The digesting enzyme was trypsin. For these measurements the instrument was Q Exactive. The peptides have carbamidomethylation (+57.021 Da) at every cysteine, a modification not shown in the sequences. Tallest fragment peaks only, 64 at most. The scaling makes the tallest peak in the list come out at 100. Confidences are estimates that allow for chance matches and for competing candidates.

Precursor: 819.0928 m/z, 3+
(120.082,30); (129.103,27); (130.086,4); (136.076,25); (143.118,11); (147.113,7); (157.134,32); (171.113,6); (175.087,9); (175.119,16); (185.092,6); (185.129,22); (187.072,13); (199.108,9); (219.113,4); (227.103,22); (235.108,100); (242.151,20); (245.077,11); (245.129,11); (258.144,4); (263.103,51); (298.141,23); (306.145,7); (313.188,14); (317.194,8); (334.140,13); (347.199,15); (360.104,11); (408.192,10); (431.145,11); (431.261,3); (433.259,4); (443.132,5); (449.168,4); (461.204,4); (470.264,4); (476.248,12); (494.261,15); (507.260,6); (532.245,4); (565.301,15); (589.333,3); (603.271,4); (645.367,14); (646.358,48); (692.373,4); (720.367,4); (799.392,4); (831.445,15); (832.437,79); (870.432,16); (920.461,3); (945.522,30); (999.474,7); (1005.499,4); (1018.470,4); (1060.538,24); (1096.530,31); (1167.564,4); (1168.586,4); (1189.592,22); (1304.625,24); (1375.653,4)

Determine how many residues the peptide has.
The peptide is 23 residues long.

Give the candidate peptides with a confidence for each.
1. ALGLDPSKPFYVAPEAYAAFAEK (confidence 99%)

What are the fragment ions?
Imm-F = 120.082 | y1-H2O+ = 129.103 | y1-NH3+ = 130.086 | Imm-Y = 136.076 | y1+ = 147.113 | a2+ = 157.134 | b2+ = 185.129 | b3+ = 242.151 | y2-H2O+ = 258.144 | internal-APE = 298.141 | internal-AYA = 306.145 | internal-PSK = 313.188 | y3+ = 347.199 | internal-PFY = 408.192 | internal-PEAY = 461.204 | b5+ = 470.264 | y4-H2O+ = 476.248 | y4+ = 494.261 | internal-PFYV = 507.260 | internal-PEAYA = 532.245 | y5+ = 565.301 | y7+ = 799.392 | y8+ = 870.432 | y9+ = 999.474 | y10+ = 1096.530 | y11+ = 1167.564

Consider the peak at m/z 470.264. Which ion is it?
The peak at m/z 470.264 is the ion b5+, which here means the first 5 residues (ALGLD), charge 1+.